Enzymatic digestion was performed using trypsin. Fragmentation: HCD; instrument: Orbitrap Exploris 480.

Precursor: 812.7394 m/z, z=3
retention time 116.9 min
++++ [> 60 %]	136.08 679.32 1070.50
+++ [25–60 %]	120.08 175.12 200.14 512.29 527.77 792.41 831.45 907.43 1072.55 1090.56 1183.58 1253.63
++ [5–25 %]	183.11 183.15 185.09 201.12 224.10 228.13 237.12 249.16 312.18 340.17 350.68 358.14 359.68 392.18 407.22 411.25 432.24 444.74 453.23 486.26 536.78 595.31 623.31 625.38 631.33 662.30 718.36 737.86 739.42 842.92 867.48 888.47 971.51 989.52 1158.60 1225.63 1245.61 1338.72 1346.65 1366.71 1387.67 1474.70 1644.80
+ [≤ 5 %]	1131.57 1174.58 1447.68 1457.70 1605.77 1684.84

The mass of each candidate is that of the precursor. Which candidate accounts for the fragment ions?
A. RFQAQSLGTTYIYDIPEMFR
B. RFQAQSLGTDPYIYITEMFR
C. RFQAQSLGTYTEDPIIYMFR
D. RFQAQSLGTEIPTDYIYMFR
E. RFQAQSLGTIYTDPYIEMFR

A (RFQAQSLGTTYIYDIPEMFR). The b and y ions that match come to 23 for A, 15 for B, 16 for C, 13 for D and 15 for E.

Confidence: almost certain, 99%
Peaks accounted for:
120.08  Imm-F
136.08  Imm-Y
175.12  y1
183.11  int SL-H2O
201.12  int SL
340.17  y5++
350.68  b6-H2O++
358.14  int PEM
359.68  b6++
392.18  int IYD
407.22  b7-H2O++
432.24  b3
444.74  b8++
453.23  y3
486.26  b9-H2O++
536.78  b10-H2O++
631.33  b5
662.30  y5-NH3
679.32  y5
718.36  b6
792.41  y6
831.45  b7
888.47  b8
907.43  y7
971.51  b9-H2O
989.52  b9
1070.50  y8
1072.55  b10-H2O
1090.56  b10
1183.58  y9
1225.63  a11
1253.63  b11
1338.72  a12
1346.65  y10
1366.71  b12
1447.68  y11
1605.77  y13
1644.80  b14